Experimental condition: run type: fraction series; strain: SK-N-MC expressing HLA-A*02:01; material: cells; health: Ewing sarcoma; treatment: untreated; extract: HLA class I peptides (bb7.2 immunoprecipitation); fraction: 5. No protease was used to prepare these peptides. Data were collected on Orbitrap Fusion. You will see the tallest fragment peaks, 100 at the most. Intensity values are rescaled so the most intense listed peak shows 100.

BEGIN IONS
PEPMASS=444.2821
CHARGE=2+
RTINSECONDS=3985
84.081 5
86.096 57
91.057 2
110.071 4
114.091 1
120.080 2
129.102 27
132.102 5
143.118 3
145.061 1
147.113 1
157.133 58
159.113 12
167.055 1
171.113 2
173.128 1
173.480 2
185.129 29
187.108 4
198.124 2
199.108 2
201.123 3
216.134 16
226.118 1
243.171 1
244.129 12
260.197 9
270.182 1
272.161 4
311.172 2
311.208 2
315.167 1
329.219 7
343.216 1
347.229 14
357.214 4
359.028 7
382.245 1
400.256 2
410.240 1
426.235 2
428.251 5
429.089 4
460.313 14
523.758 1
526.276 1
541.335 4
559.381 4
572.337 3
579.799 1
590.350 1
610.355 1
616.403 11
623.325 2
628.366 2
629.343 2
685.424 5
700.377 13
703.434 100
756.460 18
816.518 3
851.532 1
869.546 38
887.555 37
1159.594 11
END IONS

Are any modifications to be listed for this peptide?
The answer is no.

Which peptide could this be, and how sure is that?
ALSGVLSKI, 99%

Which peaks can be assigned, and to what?
y1	132.102
y2	260.197
y3	347.229
y4	460.313
y5	559.381
y6	616.403
y7	703.434
y8	816.518
b2	185.129
b3	272.161
b5	428.251
b6	541.335
b7	628.366
b8	756.460
y1-H2O	114.091
y2-NH3	243.171
y3-H2O	329.219
y7-H2O	685.424
y7-H2O^2	343.216
b4-H2O	311.172
b5-H2O	410.240
b7-H2O	610.355
a2	157.133
a5	400.256
p	887.555
internal-SG	145.061
internal-LS-CO	173.128
internal-SK-H2O	198.124
internal-LS	201.123
internal-SK	216.134
internal-SGV-H2O	226.118
internal-SGV	244.129
internal-GVL	270.182
internal-LSGV	357.214
immonium K-NH3	84.081
immonium L/I	86.096

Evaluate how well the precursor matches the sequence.
Since the calculated m/z is 444.2817, the error works out to +1.0 ppm.